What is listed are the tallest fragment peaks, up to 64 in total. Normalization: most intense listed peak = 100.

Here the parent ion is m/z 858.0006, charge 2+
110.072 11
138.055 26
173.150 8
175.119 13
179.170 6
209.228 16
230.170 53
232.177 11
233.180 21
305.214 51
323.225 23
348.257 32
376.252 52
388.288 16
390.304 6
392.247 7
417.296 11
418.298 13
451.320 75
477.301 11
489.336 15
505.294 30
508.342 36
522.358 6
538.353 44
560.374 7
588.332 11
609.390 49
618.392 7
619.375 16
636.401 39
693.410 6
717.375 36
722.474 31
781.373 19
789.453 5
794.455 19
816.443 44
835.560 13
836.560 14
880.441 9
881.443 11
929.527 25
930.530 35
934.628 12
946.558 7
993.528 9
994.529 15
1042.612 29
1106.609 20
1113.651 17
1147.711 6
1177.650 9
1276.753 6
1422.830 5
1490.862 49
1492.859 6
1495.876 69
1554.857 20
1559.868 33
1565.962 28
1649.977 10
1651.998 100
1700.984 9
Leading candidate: [TMTpro]-AEM[Oxidation]EVLLASK[TMTpro] (0.99)
Theoretical neutral mass: 1713.9832 Da | Precursor mass error: +2.0 ppm | Intensity explained: 43% | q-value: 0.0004 | Precursor neutral mass: 1713.987 Da | Residues whose order the peaks leave open: M3-E4
Labelled peaks: 305.214 = whole tag, 348.257 = a1, 376.252 = b1, 451.320 = y1, 477.301 = a2, 505.294 = b2, 538.353 = y2, 588.332 = b3-CH4SO, 609.390 = y3, 717.375 = b4-CH4SO, 722.474 = y4, 781.373 = b4, 816.443 = b5-CH4SO, 835.560 = y5, 880.441 = b5, 929.527 = b6-CH4SO, 934.628 = y6, 993.528 = b6, 1042.612 = b7-CH4SO, 1106.609 = b7, 1113.651 = b8-CH4SO, 1177.650 = b8

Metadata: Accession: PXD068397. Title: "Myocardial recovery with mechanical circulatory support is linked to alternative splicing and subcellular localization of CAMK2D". The sample was prepared from Homo sapiens. Proteins were subjected to digestion with trypsin. Spectrometer: Q Exactive HF-X. Fragment m/z values are singly charged equivalents where a charge could be assigned, and as recorded otherwise.